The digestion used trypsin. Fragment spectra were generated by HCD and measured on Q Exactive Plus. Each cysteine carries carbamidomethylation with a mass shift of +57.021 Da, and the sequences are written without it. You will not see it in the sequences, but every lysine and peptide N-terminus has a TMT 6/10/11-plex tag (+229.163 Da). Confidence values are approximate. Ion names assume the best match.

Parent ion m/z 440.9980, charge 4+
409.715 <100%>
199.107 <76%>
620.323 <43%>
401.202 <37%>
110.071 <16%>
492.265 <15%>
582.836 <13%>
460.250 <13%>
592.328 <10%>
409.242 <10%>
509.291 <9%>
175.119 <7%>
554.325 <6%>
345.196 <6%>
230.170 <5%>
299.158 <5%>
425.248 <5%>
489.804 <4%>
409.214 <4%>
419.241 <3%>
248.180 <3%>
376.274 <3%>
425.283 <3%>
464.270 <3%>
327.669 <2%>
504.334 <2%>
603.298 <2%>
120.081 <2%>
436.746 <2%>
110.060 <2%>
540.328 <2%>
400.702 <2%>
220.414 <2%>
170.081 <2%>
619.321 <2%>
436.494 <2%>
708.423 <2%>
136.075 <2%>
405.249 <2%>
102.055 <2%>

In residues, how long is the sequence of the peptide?
Its length is 11 residues.

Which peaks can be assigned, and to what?
E immonium	102.055
H immonium	110.071
Y immonium	136.075
y1	175.119
tag ion	230.170
y5++	299.158
y6++	327.669
b3++	425.283
p-H2O++++	436.494
p-H2O++++ 13C	436.746
y4	460.250
b4++	489.804
b5++	554.325
b6++	582.836

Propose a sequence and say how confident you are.
KYVEEGHGIDR
Reliability: confident, 99%

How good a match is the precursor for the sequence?
Computed m/z 440.9978, giving +0.3 ppm error.